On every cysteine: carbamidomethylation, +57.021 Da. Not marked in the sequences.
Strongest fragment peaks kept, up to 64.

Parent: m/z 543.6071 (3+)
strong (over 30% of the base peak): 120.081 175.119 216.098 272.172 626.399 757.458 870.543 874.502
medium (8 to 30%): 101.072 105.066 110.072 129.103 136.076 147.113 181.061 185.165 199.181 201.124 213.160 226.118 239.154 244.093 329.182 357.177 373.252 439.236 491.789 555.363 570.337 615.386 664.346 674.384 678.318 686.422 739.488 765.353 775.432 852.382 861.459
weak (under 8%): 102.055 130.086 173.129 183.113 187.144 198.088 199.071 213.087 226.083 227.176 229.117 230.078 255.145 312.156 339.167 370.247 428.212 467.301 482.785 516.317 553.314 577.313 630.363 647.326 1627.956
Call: KYFPQISSGFSDPR
Probability: 0.99
Close rivals: none
Theoretical neutral mass: 1627.7995 Da
Precursor mass error: +0.0 ppm
Explained intensity: 29%
Source protein: Spermidine synthase, putative (Tb09.v1.0380, Q38EH6)
Location: 129-142
Species: Trypanosoma brucei
Measured neutral mass: 1627.799 Da
Residues whose order the peaks leave open: K1-F3, P4-Q5, G9-D12
Fragment assignments: 101.072 is imm. Q, 120.081 is imm. F, 136.076 is imm. Y, 175.119 is y1, 255.145 is y2-NH3, 272.172 is y2, 329.182 is int. QIS, 439.236 is b3, 647.326 is b5-NH3, 664.346 is b5, 678.318 is y6, 765.353 is y7, 852.382 is y8

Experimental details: The analysed material came from Trypanosoma brucei. Sample details: material: cells; time: bloodstream form. Protease used: trypsin. Measured on Q Exactive. Peaks come from MaxQuant's processed lists, in which most multiply charged fragments are given as 1+.